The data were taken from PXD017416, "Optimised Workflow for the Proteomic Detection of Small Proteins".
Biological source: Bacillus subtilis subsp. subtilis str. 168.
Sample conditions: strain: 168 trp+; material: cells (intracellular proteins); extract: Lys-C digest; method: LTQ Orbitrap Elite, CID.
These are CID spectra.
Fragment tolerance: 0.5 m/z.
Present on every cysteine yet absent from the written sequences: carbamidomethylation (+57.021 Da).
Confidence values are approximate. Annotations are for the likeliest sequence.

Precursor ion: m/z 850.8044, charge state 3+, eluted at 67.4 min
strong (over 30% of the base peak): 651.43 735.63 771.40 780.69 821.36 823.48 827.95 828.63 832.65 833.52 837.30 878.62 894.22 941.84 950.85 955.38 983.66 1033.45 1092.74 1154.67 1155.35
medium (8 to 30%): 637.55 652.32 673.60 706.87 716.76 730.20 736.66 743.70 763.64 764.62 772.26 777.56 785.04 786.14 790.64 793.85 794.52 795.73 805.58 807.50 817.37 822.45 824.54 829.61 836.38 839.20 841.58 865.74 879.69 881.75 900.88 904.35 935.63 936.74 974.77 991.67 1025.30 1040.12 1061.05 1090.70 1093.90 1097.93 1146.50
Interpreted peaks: 651.43 -> y(6); 878.62 -> y(9) +GGI; 991.67 -> y(10) +L; 1092.74 -> y(11) +T; 881.75 -> y(17)^2+; 955.38 -> y(18)^2+ +F; 1033.45 -> y(20)^2+ +GV; 1097.93 -> y(21)^2+ +E; 1154.67 -> y(23)^2+ +GG; 673.60 -> b(13)^2+; 730.20 -> b(14)^2+ +L; 780.69 -> b(15)^2+ +T; 837.30 -> b(16)^2+ +L; 865.74 -> b(17)^2+ +G; 894.22 -> b(18)^2+ +G; 950.85 -> b(19)^2+ +I; 771.40 -> b(8)-18 or b(15)-18^2+; 652.32 -> y(6) isotope; 879.69 -> y(9) isotope; 1093.90 -> y(11) isotope
Call: LEGGEGVFESIRALTLGGIPVVSHL
Match confidence: 99%
PTMs: none | Theoretical neutral mass: 2549.3853 Da | Error: +2.4 ppm | Protein: 3-methyl-2-oxobutanoate hydroxymethyltransferase (panB, P52996) | Species: Bacillus subtilis | Stretches of unproven order: L1-E2, G6-V7, E9-A13, P20-L25